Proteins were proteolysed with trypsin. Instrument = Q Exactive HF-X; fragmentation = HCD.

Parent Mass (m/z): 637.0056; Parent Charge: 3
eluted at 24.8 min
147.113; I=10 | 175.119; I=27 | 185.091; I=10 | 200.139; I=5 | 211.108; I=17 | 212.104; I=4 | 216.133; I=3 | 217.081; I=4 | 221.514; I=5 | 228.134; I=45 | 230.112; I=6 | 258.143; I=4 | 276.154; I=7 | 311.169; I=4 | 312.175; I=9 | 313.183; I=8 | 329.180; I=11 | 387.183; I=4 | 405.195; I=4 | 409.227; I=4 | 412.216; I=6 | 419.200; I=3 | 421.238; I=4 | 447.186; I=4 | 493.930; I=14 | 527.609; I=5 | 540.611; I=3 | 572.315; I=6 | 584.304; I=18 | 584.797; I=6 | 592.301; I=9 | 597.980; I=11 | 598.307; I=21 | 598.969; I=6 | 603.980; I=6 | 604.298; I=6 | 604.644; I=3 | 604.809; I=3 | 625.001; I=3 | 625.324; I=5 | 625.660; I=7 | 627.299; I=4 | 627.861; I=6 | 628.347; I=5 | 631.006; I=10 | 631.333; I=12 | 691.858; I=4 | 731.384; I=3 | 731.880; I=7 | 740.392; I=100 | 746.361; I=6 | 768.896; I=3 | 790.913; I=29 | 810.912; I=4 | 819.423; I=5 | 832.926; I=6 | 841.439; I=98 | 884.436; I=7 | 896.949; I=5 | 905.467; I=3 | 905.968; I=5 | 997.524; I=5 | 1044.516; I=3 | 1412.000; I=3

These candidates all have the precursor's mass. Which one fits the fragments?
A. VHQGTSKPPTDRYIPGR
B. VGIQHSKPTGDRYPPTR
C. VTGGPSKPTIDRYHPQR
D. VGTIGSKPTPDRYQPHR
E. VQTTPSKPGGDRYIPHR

E, which is VQTTPSKPGGDRYIPHR. How many b and y ions match? 3 for A, 3 for B, 4 for C, 6 for D and 12 for E.

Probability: 99%
Fragment assignments:
175.119	y1
312.175	y2
409.227	y3
421.238	y6^2
584.304	y10^2
691.858	y12^2
740.392	y13^2
790.913	y14^2
527.609	y14^3
841.439	y15^2
905.467	y16^2
603.980	y16^3
228.134	b2
329.180	b3
731.384	y13-18^2
731.880	y13-17^2
832.926	y15-17^2
896.949	y16-17^2
211.108	b2-17
311.169	b3-18
412.216	b4-18
604.298	b12-17^2
200.139	a2
631.006	precursor-18^3
631.333	precursor-17^3
185.091	internal-PS
212.104	internal-PGG
216.133	internal-SK
230.112	internal-QT
313.183	internal-PSK
387.183	internal-TTPS
905.968	y16^2 iso1